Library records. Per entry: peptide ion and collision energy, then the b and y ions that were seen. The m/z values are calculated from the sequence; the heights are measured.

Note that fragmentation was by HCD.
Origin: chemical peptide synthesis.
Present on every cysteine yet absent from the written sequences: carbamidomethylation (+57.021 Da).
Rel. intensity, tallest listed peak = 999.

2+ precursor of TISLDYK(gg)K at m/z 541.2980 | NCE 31
<pre>
147.113/20 = y1
215.139/220 = b2
302.171/50 = b3
389.251/150 = y2
552.314/130 = y3
667.341/190 = y4
780.425/110 = y5
867.457/999 = y6
980.541/10 = y7
</pre>

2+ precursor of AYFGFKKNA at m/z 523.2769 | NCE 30
<pre>
204.098/80 = y2
235.108/599 = b2
304.182/10 = y5^2
332.193/150 = y3
332.692/40 = y6^2
382.176/50 = b3
406.227/999 = y7^2
439.198/30 = b4
460.288/100 = y4
478.753/80 = b8^2
487.758/549 = y8^2
586.266/20 = b5
607.356/90 = y5
664.378/519 = y6
714.361/20 = b6
811.446/759 = y7
842.456/80 = b7
974.509/30 = y8
</pre>

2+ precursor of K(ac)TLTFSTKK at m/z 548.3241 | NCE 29
<pre>
147.113/190 = y1
272.160/460 = b2
275.208/100 = y2
376.255/70 = y3
385.245/100 = b3
412.747/20 = y7^2
463.287/140 = y4
486.292/60 = b4
610.356/220 = y5
633.361/10 = b5
711.404/519 = y6
824.488/999 = y7
925.535/509 = y8
949.535/10 = b8
</pre>

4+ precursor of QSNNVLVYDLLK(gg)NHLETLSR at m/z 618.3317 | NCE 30
<pre>
175.119/30 = y1
216.098/20 = b2
262.151/40 = y2
375.235/20 = y3
428.238/20 = y7^2
442.249/20 = y10^3
444.184/140 = b4
476.283/70 = y4
479.944/60 = y11^3
485.259/80 = y8^2
518.286/20 = y12^3
543.252/290 = b5
572.641/170 = y13^3
605.325/150 = y5
605.664/60 = y14^3
606.328/470 = y9^2
643.358/30 = y15^3
656.336/220 = b6
662.870/529 = y10^2
718.409/90 = y6
719.412/450 = y11^2
755.405/110 = b7
776.926/679 = y12^2
855.468/80 = y7
858.457/999 = y13^2
907.992/360 = y14^2
964.534/100 = y15^2
969.511/110 = y8
1014.068/10 = y16^2
1033.495/30 = b9
1211.649/40 = y9
1324.733/10 = y10
</pre>

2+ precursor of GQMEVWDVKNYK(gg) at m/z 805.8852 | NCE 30
<pre>
186.087/759 = b2
261.156/330 = y1
317.128/270 = b3
424.219/250 = y2
446.170/370 = b4
538.262/190 = y3
545.239/180 = b5
666.357/410 = y4
713.345/40 = y10^2
731.318/70 = b6
765.425/390 = y5
880.452/509 = y6
945.413/60 = b8
1066.532/999 = y7
1165.600/390 = y8
1187.551/40 = b10
1294.643/170 = y9
1350.615/70 = b11
1425.683/120 = y10
</pre>

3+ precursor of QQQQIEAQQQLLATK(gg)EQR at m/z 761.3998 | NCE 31
<pre>
175.119/100 = y1
257.124/529 = b2
303.178/170 = y2
337.683/10 = y4^2
385.183/230 = b3
388.206/60 = y5^2
423.725/60 = y6^2
432.220/160 = y3
480.267/90 = y7^2
513.242/100 = b4
536.809/30 = y8^2
626.326/150 = b5
664.868/20 = y10^2
674.358/230 = y4
728.897/20 = y11^2
755.368/190 = b6
764.416/50 = y12^2
775.406/529 = y5
826.405/120 = b7
828.937/60 = y13^2
846.443/999 = y6
885.479/40 = y14^2
949.508/20 = y15^2
954.464/100 = b8
959.527/859 = y7
1013.537/20 = y16^2
1072.611/420 = y8
1082.522/40 = b9
1200.670/210 = y9
1210.581/20 = b10
1328.728/80 = y10
1456.787/20 = y11
1527.824/20 = y12
</pre>

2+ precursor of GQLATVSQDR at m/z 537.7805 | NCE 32
<pre>
175.119/110 = y1
186.087/999 = b2
290.146/30 = y2
299.171/360 = b3
353.180/60 = y6^2
370.208/50 = b4
418.204/70 = y3
471.256/20 = b5
505.237/440 = y4
604.305/340 = y5
705.353/869 = y6
776.390/979 = y7
889.474/629 = y8
</pre>